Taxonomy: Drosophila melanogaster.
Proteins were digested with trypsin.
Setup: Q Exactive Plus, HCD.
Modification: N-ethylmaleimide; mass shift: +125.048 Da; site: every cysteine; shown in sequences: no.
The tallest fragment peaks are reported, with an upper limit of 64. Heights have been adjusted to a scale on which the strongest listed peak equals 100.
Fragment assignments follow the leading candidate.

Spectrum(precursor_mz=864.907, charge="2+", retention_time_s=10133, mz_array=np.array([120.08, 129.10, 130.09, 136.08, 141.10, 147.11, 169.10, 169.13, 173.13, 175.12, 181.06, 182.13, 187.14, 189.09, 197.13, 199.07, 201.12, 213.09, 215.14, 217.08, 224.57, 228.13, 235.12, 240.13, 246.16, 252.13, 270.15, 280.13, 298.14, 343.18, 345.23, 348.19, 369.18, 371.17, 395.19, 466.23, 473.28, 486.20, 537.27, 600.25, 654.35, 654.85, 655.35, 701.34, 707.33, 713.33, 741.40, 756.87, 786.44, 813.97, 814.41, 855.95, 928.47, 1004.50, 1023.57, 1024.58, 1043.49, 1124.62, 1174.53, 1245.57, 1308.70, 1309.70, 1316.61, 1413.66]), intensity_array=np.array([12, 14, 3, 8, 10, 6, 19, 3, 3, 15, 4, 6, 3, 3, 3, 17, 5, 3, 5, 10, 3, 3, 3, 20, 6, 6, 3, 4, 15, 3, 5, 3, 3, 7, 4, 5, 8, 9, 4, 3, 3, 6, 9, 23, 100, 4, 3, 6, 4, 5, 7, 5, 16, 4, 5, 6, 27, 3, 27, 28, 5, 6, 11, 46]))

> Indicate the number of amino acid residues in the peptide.
A total of 16 residues.

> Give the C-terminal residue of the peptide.
Arginine, i.e. R.

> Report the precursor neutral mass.
Take the m/z, subtract 1.00728, multiply what remains by 2, and you get 1727.799 Da.

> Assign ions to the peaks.
y1 at 175.12, y2 at 246.16, y3 at 345.23, y5 at 473.28, y6 at 701.34, y8 at 928.47, y9 at 1043.49, y10 at 1174.53, y11 at 1245.57, y12 at 1316.61, y13 at 1413.66, y13++ at 707.33, y14++ at 756.87, b2 at 217.08, b2-H2O at 199.07, b3-H2O at 298.14, b4-H2O at 395.19, b5-H2O at 466.23, b6-H2O at 537.27, a2 at 189.09, internal PA-CO at 141.10, internal PA at 169.10, internal VP-CO at 169.13, internal VP at 197.13, internal NI at 228.13, internal PAA at 240.13, internal PAAM at 371.17, internal PAAMD at 486.20, internal PAAMDN at 600.25

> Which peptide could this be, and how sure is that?
1) ESVPAAMDNICGAVAR (confidence 0.99)

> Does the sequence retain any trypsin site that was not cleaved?
None.

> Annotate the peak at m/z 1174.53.
The peak at m/z 1174.53 belongs to y10, i.e. the last 10 residues (MDNICGAVAR), charge 1+.